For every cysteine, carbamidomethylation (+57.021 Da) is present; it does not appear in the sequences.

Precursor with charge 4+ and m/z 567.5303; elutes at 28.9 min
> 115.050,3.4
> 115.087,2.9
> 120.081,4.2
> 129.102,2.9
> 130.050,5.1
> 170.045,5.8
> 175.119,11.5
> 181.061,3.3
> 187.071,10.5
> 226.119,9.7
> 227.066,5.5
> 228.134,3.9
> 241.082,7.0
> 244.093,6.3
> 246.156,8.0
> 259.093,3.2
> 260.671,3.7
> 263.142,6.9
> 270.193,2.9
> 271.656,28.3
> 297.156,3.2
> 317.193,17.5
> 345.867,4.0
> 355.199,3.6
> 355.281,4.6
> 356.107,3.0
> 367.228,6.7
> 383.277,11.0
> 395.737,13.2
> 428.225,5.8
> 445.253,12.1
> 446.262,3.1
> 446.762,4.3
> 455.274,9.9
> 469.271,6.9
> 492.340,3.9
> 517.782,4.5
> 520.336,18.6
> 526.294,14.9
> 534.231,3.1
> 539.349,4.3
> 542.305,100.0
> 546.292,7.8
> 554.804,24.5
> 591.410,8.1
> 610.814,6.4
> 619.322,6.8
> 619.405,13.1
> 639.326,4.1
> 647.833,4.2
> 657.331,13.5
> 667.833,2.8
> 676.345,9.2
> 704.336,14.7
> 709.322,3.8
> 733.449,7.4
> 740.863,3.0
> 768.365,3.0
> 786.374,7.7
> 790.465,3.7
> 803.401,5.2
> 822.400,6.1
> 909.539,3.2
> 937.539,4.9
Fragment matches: y1+ +R at 175.119, y2+ +A at 246.156, y3+ +A at 317.193, y4+ +Q at 445.253, y5+ +P at 542.305, y5++ at 271.656, y6+ +D at 657.331, y7+ +E at 786.374, b2+ +RI at 270.193, b3+ +L at 383.277, b4+ +H at 520.336, b4++ at 260.671, b5+ +V at 619.405, b6+ +N at 733.449, b6++ at 367.228, b7+ +G at 790.465, b7++ at 395.737, b8+ +F at 937.539, b8++ at 469.271, b9++ +N at 526.294, b10++ +G at 554.804, b11++ +E at 619.322, b12++ +G at 647.833, b13++ +G at 676.345, b14++ +E at 740.863, y4-NH3+ at 428.225, y5-NH3++ at 263.142, y6-H2O+ at 639.326, y7-H2O+ at 768.365, b9-NH3++ at 517.782, b10-NH3++ at 546.292, b11-NH3++ at 610.814, b13-NH3++ at 667.833, a3+ at 355.281, a4+ at 492.340, a5+ at 591.410, a8+ at 909.539, internal GG at 115.050, internal GE at 187.071, internal PQ at 226.119, internal EE-H2O at 241.082, internal GEG at 244.093, internal EE at 259.093, internal PQA at 297.156, immonium F at 120.081
First choice: RILHVNGFNGEGGEEDPQAAR with an M+1 precursor
Estimated probability: 0.90
Mods: none; Bond coverage: 19 of 20; Protein match: Guanine nucleotide-binding protein G(s) subunit alpha isoforms short (GNAS, P63092); Protein positions: 61-81

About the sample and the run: Taxonomy: Homo sapiens. The fragments were produced by HCD.